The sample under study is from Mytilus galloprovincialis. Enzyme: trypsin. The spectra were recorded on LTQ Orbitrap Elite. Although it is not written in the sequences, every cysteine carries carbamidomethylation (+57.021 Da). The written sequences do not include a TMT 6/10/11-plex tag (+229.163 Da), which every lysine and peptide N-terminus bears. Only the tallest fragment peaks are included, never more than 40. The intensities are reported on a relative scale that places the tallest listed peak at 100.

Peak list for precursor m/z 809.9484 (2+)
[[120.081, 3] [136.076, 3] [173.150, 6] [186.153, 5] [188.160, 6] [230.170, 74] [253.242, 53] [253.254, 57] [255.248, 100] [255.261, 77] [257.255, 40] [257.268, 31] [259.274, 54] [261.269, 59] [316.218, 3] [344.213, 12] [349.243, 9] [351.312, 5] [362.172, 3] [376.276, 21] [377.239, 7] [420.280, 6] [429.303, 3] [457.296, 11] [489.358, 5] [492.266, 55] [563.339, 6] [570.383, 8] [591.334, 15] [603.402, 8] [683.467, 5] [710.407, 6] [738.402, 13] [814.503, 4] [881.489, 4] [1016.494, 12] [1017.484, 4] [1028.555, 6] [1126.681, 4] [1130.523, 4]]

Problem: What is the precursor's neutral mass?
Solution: It comes to 1617.882 Da, via (m/z − 1.00728) × 2.

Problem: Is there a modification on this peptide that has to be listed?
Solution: No modifications to list.

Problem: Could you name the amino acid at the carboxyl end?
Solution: K = lysine.

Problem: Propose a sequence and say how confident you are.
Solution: FDVFYDNIK [0.99]

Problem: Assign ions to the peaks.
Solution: {"imm. F": 120.08, "imm. Y": 136.08, "tag ion": 230.17, "a1": 349.24, "internal DVF": 362.17, "y1": 376.28, "b1": 377.24, "y2": 489.36, "b2": 492.27, "a3": 563.34, "b3": 591.33, "y3": 603.40, "a4": 710.41, "b4": 738.40, "y5": 881.49, "b6": 1016.49, "y6": 1028.56, "b7": 1130.52}

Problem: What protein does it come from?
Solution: Cathepsin F (MGAL_10B018300, A0A8B6FYR5), residues 56 to 64.

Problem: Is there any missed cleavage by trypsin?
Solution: Missed cleavages: none.

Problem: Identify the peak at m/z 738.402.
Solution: Peak m/z 738.402 -> b4: the first 4 residues (FDVF), charge 1+.

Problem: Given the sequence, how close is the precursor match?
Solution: m/z calculated: 809.9477. Resulting error: +0.9 ppm.